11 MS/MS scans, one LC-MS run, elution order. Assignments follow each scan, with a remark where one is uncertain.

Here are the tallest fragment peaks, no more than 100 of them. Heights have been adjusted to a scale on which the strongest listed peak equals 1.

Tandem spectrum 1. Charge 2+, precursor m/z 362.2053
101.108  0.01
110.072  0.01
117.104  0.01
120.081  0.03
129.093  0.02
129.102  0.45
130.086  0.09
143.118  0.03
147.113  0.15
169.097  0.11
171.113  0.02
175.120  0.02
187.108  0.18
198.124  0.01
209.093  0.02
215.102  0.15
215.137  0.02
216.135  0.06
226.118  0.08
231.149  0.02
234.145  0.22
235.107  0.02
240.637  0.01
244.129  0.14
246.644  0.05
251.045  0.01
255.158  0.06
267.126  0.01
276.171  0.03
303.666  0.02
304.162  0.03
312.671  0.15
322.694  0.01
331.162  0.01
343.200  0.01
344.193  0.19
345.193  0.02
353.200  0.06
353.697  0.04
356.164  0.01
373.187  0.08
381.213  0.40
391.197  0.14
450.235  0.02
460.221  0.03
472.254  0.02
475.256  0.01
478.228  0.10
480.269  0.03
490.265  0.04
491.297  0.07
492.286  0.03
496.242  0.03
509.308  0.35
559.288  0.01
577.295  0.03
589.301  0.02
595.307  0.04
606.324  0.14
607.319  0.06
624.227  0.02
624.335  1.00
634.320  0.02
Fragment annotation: no ion series assigned
Proposed sequence: unknown

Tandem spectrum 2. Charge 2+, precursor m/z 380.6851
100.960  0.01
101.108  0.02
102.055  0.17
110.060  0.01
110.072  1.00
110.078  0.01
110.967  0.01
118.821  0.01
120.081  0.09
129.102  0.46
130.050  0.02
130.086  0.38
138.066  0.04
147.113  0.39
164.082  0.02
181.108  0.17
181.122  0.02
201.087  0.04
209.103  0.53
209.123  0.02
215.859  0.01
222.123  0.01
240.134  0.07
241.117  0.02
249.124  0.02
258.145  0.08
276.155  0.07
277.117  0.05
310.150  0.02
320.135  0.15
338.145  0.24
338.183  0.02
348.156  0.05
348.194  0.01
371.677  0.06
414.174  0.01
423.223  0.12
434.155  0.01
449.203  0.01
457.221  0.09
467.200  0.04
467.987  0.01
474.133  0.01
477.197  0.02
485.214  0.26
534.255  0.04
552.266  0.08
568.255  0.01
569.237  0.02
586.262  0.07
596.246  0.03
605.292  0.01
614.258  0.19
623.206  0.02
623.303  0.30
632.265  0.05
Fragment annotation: no ion series assigned
Proposed sequence: no reliable match

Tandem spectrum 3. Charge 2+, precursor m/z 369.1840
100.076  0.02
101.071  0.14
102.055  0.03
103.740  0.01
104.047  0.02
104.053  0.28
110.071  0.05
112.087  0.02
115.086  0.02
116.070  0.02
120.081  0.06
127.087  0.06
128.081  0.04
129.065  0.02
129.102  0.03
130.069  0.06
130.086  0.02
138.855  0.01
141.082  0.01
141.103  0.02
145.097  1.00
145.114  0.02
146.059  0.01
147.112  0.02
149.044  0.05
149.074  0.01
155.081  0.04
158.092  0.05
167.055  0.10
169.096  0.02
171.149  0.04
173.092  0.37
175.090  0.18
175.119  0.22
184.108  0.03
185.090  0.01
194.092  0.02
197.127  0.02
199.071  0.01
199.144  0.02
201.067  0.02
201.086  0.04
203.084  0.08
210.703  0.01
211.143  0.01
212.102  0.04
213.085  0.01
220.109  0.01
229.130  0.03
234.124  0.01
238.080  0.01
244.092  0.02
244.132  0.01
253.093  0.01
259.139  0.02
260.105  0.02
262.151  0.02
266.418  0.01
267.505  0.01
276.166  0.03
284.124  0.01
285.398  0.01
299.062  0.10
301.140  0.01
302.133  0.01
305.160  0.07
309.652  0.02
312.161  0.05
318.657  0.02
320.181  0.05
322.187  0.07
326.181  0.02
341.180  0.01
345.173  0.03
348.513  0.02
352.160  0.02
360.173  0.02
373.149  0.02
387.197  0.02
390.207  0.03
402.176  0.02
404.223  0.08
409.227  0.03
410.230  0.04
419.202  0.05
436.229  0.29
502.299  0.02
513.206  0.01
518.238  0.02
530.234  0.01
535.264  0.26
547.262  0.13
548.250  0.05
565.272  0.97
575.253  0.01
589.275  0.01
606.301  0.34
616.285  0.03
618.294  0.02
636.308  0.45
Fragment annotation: 145.097 (a2) | 565.272 (y5) | 636.308 (y6) | 173.092 (b2) | 104.053 (imm(M)) | 175.119 (y1) | 547.262 (y5-H2O) | 158.092 (y1-NH3) | 548.250 (y5-NH3) | 155.081 (b2-H2O) | 345.173 (b4) | 229.130 (y2-NH3) | 112.087 (imm(R-NH3)) | 618.294 (y6-H2O) | 360.173 (parent-H2O++) | 318.657 (y6++) | 309.652 (y6-H2O++) | 244.132 (b3)
Proposed sequence: TAATM(ox)AR
Confidence in the match: 50%
Other candidates: anything else (prob. 50%)

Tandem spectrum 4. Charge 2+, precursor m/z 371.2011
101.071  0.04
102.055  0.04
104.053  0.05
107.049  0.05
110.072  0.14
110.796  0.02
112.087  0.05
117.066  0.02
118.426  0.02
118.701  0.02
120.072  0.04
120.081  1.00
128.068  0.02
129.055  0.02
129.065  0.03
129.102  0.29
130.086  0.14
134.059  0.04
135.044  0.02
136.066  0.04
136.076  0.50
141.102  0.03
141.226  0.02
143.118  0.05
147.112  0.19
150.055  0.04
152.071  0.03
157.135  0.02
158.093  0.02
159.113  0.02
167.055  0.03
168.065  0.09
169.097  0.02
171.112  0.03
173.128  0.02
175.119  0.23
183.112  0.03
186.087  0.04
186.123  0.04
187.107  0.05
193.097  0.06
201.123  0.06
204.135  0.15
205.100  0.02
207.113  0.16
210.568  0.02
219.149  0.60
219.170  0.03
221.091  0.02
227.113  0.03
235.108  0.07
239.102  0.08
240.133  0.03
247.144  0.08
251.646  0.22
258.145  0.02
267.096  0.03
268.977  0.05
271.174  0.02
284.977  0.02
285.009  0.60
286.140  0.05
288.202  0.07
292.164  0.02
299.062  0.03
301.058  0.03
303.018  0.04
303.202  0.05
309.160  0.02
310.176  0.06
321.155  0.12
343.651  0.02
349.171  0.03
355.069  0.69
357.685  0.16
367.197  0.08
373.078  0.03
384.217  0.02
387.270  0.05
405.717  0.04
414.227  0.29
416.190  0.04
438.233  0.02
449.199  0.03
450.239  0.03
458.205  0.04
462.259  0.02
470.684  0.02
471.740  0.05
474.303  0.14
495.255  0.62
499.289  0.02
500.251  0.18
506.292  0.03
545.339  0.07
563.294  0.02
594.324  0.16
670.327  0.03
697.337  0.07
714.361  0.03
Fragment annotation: 120.081 (imm(F)) | 495.255 (y5) | 219.149 (a2) | 136.076 (imm(Y)) | 129.102 (y1-H2O) | 147.112 (y1) | 594.324 (y6) | 130.086 (y1-NH3) | 247.144 (b2) | 367.197 (y3) | 310.176 (y2) | 186.087 (int GAG) | 438.233 (y4) | 292.164 (y2-H2O)
Proposed sequence: FVGAGYK
Confidence in the match: 95%
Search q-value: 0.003
Residues the ladder does not order: none

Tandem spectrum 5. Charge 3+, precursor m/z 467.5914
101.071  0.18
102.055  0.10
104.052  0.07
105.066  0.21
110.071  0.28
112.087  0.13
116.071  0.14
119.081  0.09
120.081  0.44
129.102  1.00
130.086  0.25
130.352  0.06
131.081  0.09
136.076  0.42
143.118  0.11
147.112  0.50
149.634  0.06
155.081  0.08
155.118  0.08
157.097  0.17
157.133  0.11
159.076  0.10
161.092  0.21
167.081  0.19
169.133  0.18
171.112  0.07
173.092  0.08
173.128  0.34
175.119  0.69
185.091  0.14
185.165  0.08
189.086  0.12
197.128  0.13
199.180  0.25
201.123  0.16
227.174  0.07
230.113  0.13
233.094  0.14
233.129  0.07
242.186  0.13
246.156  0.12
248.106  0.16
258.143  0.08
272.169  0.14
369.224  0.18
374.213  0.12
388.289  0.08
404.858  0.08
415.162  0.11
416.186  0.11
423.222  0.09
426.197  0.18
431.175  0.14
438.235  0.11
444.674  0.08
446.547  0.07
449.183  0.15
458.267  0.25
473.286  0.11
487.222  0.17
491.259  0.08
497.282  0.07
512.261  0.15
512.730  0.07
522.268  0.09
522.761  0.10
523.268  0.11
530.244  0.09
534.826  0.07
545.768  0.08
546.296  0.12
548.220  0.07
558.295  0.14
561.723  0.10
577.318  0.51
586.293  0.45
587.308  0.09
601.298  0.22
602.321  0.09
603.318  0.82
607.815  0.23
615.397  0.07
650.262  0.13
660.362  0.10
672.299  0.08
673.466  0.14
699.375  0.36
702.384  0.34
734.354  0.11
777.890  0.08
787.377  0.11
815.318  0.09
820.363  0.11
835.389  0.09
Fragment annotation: 603.318 (y6) | 175.119 (y1) | 586.293 (b6) | 699.375 (b7) | 702.384 (y7) | 487.222 (b5) | 558.295 (a6) | 112.087 (imm(R-NH3)) | 546.296 (y5) | 416.186 (b4)
Proposed sequence: GRSDAVIVGGNTVR
Confidence in the match: 95%
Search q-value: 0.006
Residues the ladder does not order: G1-D4, G10-V13

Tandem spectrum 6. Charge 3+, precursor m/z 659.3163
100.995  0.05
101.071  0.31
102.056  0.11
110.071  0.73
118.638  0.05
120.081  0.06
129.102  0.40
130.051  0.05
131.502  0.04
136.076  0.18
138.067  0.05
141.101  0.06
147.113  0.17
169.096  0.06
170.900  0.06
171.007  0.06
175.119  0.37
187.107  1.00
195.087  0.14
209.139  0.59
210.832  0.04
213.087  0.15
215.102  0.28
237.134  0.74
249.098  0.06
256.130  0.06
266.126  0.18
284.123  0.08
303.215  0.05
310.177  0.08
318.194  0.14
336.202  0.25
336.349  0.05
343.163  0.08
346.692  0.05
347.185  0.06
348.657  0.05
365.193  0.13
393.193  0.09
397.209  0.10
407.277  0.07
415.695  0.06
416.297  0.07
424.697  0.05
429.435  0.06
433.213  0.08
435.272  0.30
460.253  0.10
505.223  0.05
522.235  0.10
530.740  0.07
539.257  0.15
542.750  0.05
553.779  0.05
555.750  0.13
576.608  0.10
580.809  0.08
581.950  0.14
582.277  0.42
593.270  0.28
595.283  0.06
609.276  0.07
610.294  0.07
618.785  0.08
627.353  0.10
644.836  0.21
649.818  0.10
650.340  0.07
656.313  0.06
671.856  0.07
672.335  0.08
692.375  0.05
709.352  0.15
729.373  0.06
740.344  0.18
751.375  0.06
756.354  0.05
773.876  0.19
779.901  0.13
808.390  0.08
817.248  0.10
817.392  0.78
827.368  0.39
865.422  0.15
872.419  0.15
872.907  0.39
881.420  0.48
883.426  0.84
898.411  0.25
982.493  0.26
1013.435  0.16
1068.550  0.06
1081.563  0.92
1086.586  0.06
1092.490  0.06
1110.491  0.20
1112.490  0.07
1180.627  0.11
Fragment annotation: 187.107 (a2) | 817.392 (y14++) | 110.071 (imm(H)) | 881.420 (y15++) | 129.102 (y1-H2O) | 872.907 (y15-NH3++) | 101.071 (imm(Q)) | 215.102 (b2) | 644.836 (y11++) | 773.876 (y13++) | 266.126 (int GAH) | 136.076 (imm(Y)) | 147.113 (y1) | 872.419 (y15-H2O++) | 709.352 (y12++) | 102.056 (imm(E)) | 397.209 (y3) | 310.177 (y2) | 343.163 (b3) | 808.390 (y14-H2O++) | 580.809 (y9++) | 1092.490 (b10-NH3)
Proposed sequence: DVQSEEGAHREVIESYK
Confidence in the match: 98%
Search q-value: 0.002
Residues the ladder does not order: D1-V2, G7-A8, H9-E14
Likely co-fragmented peptide: HVVVPNPDVEGR (2+), giving 175.119 (y1) | 237.134 (b2) | 336.202 (b3) | 435.272 (b4) | 460.253 (y4) | 672.335 (y6) | 883.426 (y8) | 982.493 (y9) | 1081.563 (y10) | 1180.627 (y11)

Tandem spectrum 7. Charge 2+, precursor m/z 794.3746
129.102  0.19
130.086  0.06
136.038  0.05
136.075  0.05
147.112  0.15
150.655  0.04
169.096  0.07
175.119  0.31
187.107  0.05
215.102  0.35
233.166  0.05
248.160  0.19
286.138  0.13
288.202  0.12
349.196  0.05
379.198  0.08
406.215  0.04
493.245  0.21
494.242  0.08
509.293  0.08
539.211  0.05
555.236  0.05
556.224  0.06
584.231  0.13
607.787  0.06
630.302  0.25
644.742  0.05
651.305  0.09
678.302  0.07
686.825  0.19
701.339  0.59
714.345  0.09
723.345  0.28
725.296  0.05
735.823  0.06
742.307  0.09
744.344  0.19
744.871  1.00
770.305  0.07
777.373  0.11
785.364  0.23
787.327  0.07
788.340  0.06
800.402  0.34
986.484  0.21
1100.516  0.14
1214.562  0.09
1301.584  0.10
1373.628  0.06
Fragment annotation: no ion series assigned
Proposed sequence: none found

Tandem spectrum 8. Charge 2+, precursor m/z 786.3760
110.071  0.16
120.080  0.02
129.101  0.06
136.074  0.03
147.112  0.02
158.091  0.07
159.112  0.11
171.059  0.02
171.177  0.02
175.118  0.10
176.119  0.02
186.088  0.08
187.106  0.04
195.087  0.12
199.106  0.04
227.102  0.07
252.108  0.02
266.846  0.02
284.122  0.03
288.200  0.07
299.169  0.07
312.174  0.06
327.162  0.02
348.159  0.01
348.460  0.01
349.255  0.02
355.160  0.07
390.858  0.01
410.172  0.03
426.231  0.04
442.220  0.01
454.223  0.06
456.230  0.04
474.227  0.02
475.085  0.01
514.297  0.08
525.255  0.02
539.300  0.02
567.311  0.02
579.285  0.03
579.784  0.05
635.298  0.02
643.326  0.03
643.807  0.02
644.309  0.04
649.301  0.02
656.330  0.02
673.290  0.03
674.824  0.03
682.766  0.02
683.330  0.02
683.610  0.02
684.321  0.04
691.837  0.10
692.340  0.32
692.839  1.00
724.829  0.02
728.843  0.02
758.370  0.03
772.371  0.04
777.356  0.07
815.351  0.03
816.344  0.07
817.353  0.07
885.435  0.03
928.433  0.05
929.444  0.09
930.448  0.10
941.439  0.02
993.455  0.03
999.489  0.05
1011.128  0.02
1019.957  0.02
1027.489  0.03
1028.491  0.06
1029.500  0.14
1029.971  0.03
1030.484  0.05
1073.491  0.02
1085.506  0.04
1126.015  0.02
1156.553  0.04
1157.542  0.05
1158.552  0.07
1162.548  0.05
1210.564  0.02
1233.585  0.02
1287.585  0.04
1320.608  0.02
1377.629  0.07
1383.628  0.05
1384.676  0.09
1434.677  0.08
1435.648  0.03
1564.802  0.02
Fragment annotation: 110.071 (imm(H)) | 195.087 (b2) | 175.118 (y1) | 514.297 (y4) | 1434.677 (y13) | 158.091 (y1-NH3) | 777.356 (parent-H2O++) | 288.200 (y2) | 999.489 (y8) | 1162.548 (y9) | 772.371 (y6) | 136.074 (imm(Y)) | 643.326 (y5) | 410.172 (b5) | 1233.585 (y10) | 252.108 (b3) | 176.119 (y1 iso1)
Proposed sequence: HGGSAYNIEEPELR
Confidence in the match: 95%
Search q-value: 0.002
Residues the ladder does not order: N7-I8, P11-E12

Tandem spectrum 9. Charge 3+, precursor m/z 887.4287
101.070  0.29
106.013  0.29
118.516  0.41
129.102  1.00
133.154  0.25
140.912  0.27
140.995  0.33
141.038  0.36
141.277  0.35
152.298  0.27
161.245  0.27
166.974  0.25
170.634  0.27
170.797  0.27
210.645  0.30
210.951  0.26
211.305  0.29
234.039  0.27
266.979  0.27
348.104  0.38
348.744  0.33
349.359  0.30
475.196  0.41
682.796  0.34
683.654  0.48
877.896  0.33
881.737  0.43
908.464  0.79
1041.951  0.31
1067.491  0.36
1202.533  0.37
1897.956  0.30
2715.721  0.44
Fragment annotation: 129.102 (b2++) | 908.464 (y8) | 881.737 (parent-NH3+++) | 1202.533 (y20++) | 1067.491 (b18-NH3++) | 101.070 (imm(Q))
Proposed sequence: KKEAEEMEQEYQTKPSVDYSLK
Confidence in the match: 60%
Other candidates: anything else (prob. 40%)

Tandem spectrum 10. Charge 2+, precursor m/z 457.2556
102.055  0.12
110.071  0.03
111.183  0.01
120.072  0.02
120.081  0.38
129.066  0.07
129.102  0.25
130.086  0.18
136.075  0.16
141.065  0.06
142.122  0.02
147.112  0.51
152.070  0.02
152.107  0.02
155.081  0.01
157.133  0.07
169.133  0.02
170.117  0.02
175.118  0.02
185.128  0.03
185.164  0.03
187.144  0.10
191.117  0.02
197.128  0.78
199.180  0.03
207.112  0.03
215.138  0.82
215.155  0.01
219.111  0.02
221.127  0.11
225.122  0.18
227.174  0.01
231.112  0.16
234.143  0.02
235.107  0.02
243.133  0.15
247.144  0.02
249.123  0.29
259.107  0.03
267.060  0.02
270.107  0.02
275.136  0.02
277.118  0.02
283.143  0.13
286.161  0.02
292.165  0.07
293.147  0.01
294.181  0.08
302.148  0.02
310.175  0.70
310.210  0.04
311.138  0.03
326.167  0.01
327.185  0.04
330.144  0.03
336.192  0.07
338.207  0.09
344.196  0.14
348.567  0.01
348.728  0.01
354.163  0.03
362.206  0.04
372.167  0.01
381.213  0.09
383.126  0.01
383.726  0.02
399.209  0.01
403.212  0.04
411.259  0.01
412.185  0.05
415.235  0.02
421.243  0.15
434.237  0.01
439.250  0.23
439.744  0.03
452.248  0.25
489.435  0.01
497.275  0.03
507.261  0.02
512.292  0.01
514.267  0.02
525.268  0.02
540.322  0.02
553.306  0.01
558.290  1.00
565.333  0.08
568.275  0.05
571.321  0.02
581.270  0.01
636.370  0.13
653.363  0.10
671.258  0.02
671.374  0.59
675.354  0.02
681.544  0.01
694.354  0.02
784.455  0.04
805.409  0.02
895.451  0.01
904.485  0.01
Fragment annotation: 558.290 (y4) | 215.138 (a2) | 310.175 (y2) | 671.374 (y5) | 147.112 (y1) | 120.081 (imm(F)) | 249.123 (int TF) | 129.102 (y1-H2O) | 439.250 (b4-H2O) | 130.086 (y1-NH3) | 225.122 (b2-H2O) | 136.075 (imm(Y)) | 231.112 (int TF-H2O) | 243.133 (b2) | 344.196 (int LTF-H2O) | 283.143 (int FY-CO) | 102.055 (a1) | 221.127 (int TF-CO) | 653.363 (y5-H2O) | 338.207 (b3-H2O) | 292.165 (y2-H2O) | 336.192 (y5++) | 412.185 (int TFY) | 784.455 (y6) | 327.185 (y5-H2O++) | 362.206 (int LTF) | 311.138 (int FY) | 199.180 (int LL-CO) | 383.726 (y6-H2O++) | 525.268 (int LTFY) | 293.147 (y2-NH3) | 227.174 (int LL)
Proposed sequence: ELLTFYK
Confidence in the match: 80%
Other candidates: anything else (prob. 20%)

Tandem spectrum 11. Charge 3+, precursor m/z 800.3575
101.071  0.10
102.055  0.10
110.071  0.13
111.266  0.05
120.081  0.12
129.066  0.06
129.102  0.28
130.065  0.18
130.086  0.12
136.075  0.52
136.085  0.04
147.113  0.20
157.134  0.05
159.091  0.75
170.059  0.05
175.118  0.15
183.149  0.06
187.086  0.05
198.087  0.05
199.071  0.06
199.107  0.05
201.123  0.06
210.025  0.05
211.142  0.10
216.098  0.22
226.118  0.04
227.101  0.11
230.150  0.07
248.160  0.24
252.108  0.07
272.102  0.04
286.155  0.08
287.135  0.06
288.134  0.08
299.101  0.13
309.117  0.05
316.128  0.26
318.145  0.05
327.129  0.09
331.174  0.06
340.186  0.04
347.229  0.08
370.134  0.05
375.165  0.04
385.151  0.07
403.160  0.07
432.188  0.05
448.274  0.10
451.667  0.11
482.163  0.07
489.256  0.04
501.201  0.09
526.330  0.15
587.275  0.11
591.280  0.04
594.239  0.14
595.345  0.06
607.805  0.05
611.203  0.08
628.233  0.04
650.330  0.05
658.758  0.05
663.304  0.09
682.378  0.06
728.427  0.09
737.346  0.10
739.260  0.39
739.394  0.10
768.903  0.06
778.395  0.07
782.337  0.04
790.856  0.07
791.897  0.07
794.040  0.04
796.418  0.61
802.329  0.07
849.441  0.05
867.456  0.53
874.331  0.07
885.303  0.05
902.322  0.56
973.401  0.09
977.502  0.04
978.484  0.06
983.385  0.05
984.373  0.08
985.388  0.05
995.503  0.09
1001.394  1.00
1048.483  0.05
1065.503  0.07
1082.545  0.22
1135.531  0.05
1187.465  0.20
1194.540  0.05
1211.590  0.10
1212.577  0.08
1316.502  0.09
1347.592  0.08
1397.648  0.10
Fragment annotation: no ion series assigned
Proposed sequence: no reliable match

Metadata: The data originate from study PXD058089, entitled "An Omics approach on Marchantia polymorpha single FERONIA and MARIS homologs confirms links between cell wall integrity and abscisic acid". The sample was sourced from Marchantia polymorpha. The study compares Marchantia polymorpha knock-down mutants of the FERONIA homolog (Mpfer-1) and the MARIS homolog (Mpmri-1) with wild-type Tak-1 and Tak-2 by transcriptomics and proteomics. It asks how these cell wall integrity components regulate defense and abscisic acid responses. The sample: run type: fraction series; material: thallus with rhizoids; pooled conditions: Tak-1, Tak-2, Mpfer-1, Mpmri-1; extract: strong cation exchange fractionation; fraction: SCX fraction 8. Digestion enzyme: trypsin. For these measurements the instrument was Q Exactive Plus and fragmentation was done by HCD.